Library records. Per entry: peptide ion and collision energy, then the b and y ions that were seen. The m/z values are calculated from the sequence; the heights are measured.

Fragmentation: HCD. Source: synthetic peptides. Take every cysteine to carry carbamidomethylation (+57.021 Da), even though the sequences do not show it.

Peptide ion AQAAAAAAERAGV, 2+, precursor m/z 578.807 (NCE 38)
118.086 → 20 y1+, 175.108 → 30 y2+, 200.103 → 999 b2+, 246.145 → 20 y3+,
271.140 → 669 b3+, 342.177 → 160 b4+, 402.246 → 140 y4+, 413.214 → 70 b5+,
484.251 → 40 b6+, 531.289 → 100 y5+, 602.326 → 330 y6+, 673.363 → 549 y7+,
744.400 → 689 y8+, 815.437 → 689 y9+, 886.474 → 519 y10+, 957.511 → 809 y11+

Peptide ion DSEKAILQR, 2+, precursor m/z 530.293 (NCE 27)
175.119 → 140 y1+, 203.066 → 70 b2+, 303.178 → 100 y2+, 332.109 → 60 b3+,
364.742 → 340 y6++, 416.262 → 310 y3+, 429.264 → 210 y7++, 460.204 → 70 b4+,
472.780 → 569 y8++, 529.346 → 500 y4+, 531.241 → 210 b5+, 600.383 → 999 y5+,
644.325 → 120 b6+, 728.478 → 290 y6+, 757.409 → 60 b7+, 857.520 → 80 y7+,
885.468 → 30 b8+

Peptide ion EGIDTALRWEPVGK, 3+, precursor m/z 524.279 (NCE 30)
147.113 → 60 y1+, 187.071 → 50 b2+, 200.631 → 20 y4++, 204.134 → 300 y2+,
303.203 → 30 y3+, 400.255 → 280 y4+, 436.243 → 100 y7++, 492.785 → 170 y8++,
528.303 → 410 y9++, 529.298 → 50 y5+, 578.827 → 559 y10++, 636.341 → 999 y11++,
692.883 → 80 y12++, 715.377 → 30 y6+, 721.394 → 80 y13++, 1042.532 → 10 b9+

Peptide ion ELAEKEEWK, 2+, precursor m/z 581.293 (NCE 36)
147.113 → 569 y1+, 243.134 → 420 b2+, 314.171 → 110 b3+, 333.192 → 799 y2+,
360.190 → 90 y5++, 424.711 → 50 y6++, 443.214 → 40 b4+, 460.230 → 340 y7++,
462.235 → 240 y3+, 516.772 → 190 y8++, 571.309 → 40 b5+, 591.277 → 480 y4+,
700.351 → 120 b6+, 719.372 → 619 y5+, 829.394 → 130 b7+, 848.415 → 390 y6+,
919.452 → 999 y7+, 1015.473 → 10 b8+, 1032.536 → 50 y8+

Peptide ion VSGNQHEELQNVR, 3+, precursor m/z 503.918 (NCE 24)
187.108 → 100 b2+, 388.230 → 20 y3+, 512.762 → 20 y8++, 516.289 → 30 y4+,
629.373 → 20 y5+, 633.813 → 20 y10++, 662.324 → 559 y11++, 705.840 → 999 y12++,
758.416 → 20 y6+, 887.458 → 20 y7+

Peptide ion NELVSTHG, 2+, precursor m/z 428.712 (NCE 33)
213.098 → 999 y2+, 244.093 → 559 b2+, 250.627 → 30 y5++, 314.146 → 330 y3+,
357.177 → 190 b3+, 401.178 → 839 y4+, 500.246 → 719 y5+, 613.330 → 340 y6+,
742.373 → 30 y7+

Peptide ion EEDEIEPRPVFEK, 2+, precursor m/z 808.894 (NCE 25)
147.113 → 190 y1+, 259.092 → 100 b2+, 276.155 → 110 y2+, 374.119 → 70 b3+,
423.224 → 140 y3+, 436.753 → 40 y7++, 503.162 → 320 b4+, 557.816 → 60 y9++,
616.246 → 160 b5+, 619.345 → 120 y5+, 622.338 → 260 y10++, 679.851 → 260 y11++,
744.372 → 110 y12++, 745.289 → 180 b6+, 775.446 → 30 y6+, 872.499 → 999 y7+,
998.443 → 90 b8+, 1001.541 → 450 y8+, 1114.625 → 170 y9+, 1194.564 → 90 b10+,
1243.668 → 50 y10+, 1341.632 → 120 b11+, 1358.695 → 100 y11+, 1470.675 → 180 b12+

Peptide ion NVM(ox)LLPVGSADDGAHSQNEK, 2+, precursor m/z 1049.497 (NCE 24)
214.119 → 10 b2+, 361.154 → 180 b3+, 474.238 → 480 b4+, 587.322 → 400 b5+,
605.289 → 50 y5+, 684.375 → 20 b6+, 742.348 → 30 y6+, 756.340 → 80 y15++,
783.443 → 30 b7+, 812.882 → 50 y16++, 813.385 → 30 y7+, 869.424 → 10 y17++,
870.406 → 90 y8+, 942.941 → 110 y18++, 976.444 → 20 b19++, 985.433 → 80 y9+,
1100.460 → 20 y10+, 1171.497 → 10 y11+, 1228.588 → 20 b12+, 1258.529 → 40 y12+,
1315.551 → 120 y13+, 1414.619 → 10 y14+, 1493.705 → 60 b15+, 1511.672 → 999 y15+,
1624.756 → 60 y16+, 1737.840 → 30 y17+

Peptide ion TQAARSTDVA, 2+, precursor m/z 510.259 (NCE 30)
189.123 → 120 y2+, 230.114 → 80 b2+, 301.151 → 60 b3+, 304.150 → 10 y3+,
416.201 → 170 b8++, 465.736 → 30 b9++, 528.289 → 40 b5+, 615.321 → 20 b6+,
648.331 → 80 y6+, 716.369 → 50 b7+, 719.368 → 230 y7+, 790.405 → 290 y8+,
831.396 → 999 b8+, 930.464 → 140 b9+

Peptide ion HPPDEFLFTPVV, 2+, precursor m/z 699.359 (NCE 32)
118.086 → 30 y1+, 217.155 → 110 y2+, 235.119 → 120 b2+, 314.207 → 999 y3+,
415.255 → 140 y4+, 418.701 → 60 b7++, 542.759 → 70 b9++, 723.310 → 240 b6+,
836.394 → 549 b7+, 983.462 → 420 b8+, 1084.510 → 639 b9+